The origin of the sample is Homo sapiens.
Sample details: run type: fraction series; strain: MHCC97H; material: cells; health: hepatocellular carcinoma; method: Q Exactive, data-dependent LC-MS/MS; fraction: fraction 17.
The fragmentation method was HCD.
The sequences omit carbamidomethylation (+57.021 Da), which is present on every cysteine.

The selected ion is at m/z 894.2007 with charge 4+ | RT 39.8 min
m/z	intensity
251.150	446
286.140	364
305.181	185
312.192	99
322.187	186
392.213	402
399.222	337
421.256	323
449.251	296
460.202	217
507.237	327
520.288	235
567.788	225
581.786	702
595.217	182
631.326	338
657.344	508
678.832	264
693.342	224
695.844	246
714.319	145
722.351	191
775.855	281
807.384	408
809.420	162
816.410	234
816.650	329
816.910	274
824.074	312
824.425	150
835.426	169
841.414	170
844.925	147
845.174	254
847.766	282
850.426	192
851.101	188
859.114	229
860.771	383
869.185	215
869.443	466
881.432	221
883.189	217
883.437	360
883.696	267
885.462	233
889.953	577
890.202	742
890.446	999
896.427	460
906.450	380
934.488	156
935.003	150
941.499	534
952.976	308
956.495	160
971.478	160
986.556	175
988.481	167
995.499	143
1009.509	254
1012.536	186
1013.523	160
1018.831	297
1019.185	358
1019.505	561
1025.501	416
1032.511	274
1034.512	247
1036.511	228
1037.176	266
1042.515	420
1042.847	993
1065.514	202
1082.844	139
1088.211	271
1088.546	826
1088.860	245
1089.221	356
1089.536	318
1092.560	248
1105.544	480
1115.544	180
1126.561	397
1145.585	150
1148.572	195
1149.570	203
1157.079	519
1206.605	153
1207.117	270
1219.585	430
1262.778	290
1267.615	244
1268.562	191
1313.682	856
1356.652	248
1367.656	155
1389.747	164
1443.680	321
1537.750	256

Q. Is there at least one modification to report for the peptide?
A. Nope.

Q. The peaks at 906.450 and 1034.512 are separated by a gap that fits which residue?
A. The peaks are 128.062 apart, matching glutamine (Q) with residue mass 128.059.

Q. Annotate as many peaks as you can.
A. 305.181 [y3], 392.213 [y4], 507.237 [y5], 693.342 [y7], 807.384 [y8], 906.450 [y9], 1034.512 [y10], 1105.544 [y11], 1219.585 [y12], 1356.652 [y13], 678.832 [y13^2], 1443.680 [y14], 722.351 [y14^2], 835.426 [y16^2], 1012.536 [y19^2], 1092.560 [y20^2], 1157.079 [y21^2], 1206.605 [y22^2], 850.426 [y23^3], 971.478 [y26^3], 1018.831 [y28^3], 1042.515 [y29^3], 1088.211 [y30^3], 312.192 [b3], 449.251 [b4], 520.288 [b5], 809.420 [b8], 1025.501 [b10], 581.786 [b11^2], 631.326 [b12^2], 695.844 [b13^2], 775.855 [b14^2], 896.427 [b16^2], 952.976 [b17^2], 1009.509 [b18^2], 1148.572 [y21-NH3^2], 421.256 [a4], 889.953 [precursor-NH3^4], 322.187 [internal LHA], 890.202 [precursor-NH3^4 M+1], 890.446 [precursor-NH3^4 M+2], 1042.847 [y29^3 M+1], 1088.546 [y30^3 M+1], 1207.117 [y22^2 M+1]

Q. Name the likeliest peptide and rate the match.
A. TPLHAAAFTDHVECLQLLLSHNAQVNSVDSTGK, confident, 99%

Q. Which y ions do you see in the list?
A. y3, y4, y5, y7, y8, y9, y10, y11, y12, y13, y14, y16, y19, y20, y21, y22, y23, y26, y28, y29 and y30.

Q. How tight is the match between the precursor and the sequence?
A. +1.5 ppm, based on a calculated m/z of 894.1993.

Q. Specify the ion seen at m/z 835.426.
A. The ion observed at m/z 835.426 is y16^2. It represents the last 16 residues (LLSHNAQVNSVDSTGK), charge 2+.